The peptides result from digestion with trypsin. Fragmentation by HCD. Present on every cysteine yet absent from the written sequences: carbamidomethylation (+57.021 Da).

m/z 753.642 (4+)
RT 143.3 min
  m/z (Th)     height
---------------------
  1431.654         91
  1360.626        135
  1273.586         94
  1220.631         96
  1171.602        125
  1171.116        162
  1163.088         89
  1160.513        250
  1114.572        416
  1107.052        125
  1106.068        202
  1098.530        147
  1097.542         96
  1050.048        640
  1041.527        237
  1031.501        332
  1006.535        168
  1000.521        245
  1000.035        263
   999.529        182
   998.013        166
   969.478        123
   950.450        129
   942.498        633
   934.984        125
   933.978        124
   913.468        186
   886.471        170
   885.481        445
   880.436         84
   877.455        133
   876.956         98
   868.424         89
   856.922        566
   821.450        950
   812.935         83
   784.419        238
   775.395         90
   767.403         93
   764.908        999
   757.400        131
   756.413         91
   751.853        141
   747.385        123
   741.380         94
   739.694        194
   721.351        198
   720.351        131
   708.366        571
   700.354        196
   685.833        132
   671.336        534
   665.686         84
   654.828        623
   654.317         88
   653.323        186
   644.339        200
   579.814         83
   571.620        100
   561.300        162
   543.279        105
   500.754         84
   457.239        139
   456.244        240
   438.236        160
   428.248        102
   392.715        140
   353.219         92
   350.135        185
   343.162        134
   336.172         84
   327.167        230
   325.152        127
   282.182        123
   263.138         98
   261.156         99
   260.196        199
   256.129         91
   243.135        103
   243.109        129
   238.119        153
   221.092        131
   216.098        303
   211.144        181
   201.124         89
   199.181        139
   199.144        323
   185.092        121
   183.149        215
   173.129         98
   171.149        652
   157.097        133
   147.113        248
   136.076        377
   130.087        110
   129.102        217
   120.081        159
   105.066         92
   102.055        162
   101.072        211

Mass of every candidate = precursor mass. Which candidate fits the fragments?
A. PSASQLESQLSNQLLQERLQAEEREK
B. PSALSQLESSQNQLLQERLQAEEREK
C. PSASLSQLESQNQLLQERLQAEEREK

PSASLSQLESQNQLLQERLQAEEREK, candidate C. b and y ion matches: 13 for A, 16 for B and 21 for C.

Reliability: almost certain
Fragment matches: 101.072 (immonium Q), 102.055 (immonium E), 129.102 (y1-H2O), 130.087 (y1-NH3), 147.113 (y1), 157.097 (a2), 173.129 (SL-CO internal), 185.092 (b2), 201.124 (SL internal), 216.098 (SQ internal), 238.119 (b3-H2O), 243.109 (QN internal), 243.135 (LE internal), 256.129 (b3), 325.152 (b4-H2O), 343.162 (b4), 428.248 (a5), 438.236 (b5-H2O), 456.244 (b5), 543.279 (b6), 561.300 (y4), 579.814 (y9²⁺), 644.339 (y10²⁺), 653.323 (b7-H2O), 654.317 (b7-NH3), 671.336 (b7), 708.366 (y11²⁺), 764.908 (y12²⁺), 767.403 (b8-NH3), 784.419 (b8), 812.935 (y13-NH3²⁺), 821.450 (y13²⁺), 876.956 (y14-NH3²⁺), 877.455 (y14-NH3²⁺ 13C), 885.481 (y14²⁺), 913.468 (b9), 933.978 (y15-NH3²⁺), 942.498 (y15²⁺), 998.013 (y16-NH3²⁺), 1006.535 (y16²⁺), 1041.527 (y17-NH3²⁺), 1050.048 (y17²⁺), 1106.068 (y18-NH3²⁺), 1114.572 (y18²⁺), 1171.116 (y19²⁺)